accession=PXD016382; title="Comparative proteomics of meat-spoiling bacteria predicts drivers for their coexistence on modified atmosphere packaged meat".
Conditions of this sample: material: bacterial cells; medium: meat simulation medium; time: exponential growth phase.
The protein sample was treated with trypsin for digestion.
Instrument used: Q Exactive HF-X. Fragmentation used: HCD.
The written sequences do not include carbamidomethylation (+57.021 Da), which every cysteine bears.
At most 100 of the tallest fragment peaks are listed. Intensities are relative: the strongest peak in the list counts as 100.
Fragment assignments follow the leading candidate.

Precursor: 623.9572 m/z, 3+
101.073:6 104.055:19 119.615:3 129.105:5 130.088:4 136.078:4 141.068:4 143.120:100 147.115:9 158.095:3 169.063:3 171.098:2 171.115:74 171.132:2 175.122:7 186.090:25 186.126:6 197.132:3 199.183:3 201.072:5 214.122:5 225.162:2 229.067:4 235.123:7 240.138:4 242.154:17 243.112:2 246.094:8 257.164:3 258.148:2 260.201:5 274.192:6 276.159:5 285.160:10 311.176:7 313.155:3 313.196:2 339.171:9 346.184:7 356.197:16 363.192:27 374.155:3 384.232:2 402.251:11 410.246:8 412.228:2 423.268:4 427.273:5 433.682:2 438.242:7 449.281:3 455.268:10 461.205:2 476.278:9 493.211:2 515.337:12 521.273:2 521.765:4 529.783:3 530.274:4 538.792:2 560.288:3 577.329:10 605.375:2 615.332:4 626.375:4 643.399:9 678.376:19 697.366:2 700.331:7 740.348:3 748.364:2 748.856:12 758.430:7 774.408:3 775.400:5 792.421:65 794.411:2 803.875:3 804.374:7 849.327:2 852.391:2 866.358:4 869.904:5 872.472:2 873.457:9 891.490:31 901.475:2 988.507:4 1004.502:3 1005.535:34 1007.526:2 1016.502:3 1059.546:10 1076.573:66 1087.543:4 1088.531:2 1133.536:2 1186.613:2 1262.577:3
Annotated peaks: Imm-Q = 101.073; Imm-M = 104.055; y1-NH3 = 158.095; y1 = 175.122; b2-NH3 = 229.067; b2 = 246.094; y2-NH3 = 257.164; y2 = 274.192; b3 = 374.155; y3 = 402.251; b7++ = 433.682; y4 = 515.337; y5-NH3 = 626.375; y5 = 643.399; y11++ = 700.331; y12-NH3++ = 740.348; y12++ = 748.856; y6 = 758.430; y13-H2O++ = 803.875; y13-NH3++ = 804.374; b7-NH3 = 849.327; b7 = 866.358; y14++ = 869.904; y7 = 873.457; y8 = 1004.502; y9 = 1133.536; y10 = 1262.577
Potential peptides:
#1 MNQPHEEMN[Deamidated]DQLQVR: 0.95
Modifications: deamidation on N9
Molecular formula: C75H120N24O28S2
Theoretical neutral mass: 1868.8145 Da
Cleavages seen: 14 of 14
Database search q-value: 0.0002
Species: Brochothrix thermosphacta
Stretches of unproven order: none